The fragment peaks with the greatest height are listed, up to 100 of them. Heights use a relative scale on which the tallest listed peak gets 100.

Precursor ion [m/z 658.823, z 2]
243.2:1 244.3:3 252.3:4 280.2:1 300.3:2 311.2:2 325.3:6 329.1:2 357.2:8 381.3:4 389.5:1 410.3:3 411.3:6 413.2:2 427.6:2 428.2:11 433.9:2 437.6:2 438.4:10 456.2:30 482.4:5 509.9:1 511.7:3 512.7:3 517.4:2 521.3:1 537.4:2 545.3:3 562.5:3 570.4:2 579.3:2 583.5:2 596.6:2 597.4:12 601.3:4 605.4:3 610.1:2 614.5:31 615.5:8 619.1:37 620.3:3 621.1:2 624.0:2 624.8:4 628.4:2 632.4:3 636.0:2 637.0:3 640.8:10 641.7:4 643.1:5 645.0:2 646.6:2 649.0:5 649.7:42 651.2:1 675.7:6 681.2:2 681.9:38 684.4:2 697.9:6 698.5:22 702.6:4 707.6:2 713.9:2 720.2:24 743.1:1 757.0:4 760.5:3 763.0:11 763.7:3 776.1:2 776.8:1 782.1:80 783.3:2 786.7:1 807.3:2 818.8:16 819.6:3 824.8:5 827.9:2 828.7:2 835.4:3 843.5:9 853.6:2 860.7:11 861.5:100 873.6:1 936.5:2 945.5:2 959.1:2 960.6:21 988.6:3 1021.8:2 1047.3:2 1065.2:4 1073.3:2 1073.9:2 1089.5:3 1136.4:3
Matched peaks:
ion	m/z
b3	244.3
y2	252.3
b4	357.2
y3	381.3
a5	428.2
b5-H2O	438.4
b5	456.2
y4	482.4
y5	597.4
b6-H2O	601.3
b6	619.1
precursor-H2O(2+)	649.7
y6	698.5
b7	720.2
b8	835.4
y7-H2O	843.5
y7	861.5
b9	936.5
y8	960.6
b10-H2O	1047.3
b11	1136.4
Candidates:
1. GGELVYTDTEAR(+6) (99%)
Mods: a heavy SILAC label on R12; Calculated mass: 1315.6351 Da; Matched intensity: 48%; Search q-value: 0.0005; Taxon: Mus musculus

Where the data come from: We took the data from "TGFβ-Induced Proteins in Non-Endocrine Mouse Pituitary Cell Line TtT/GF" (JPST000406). The sample originates from Mus musculus. Proteins were digested with trypsin. The mass spectrometer was LTQ Orbitrap. Fragment m/z values are accurate only to about 0.5.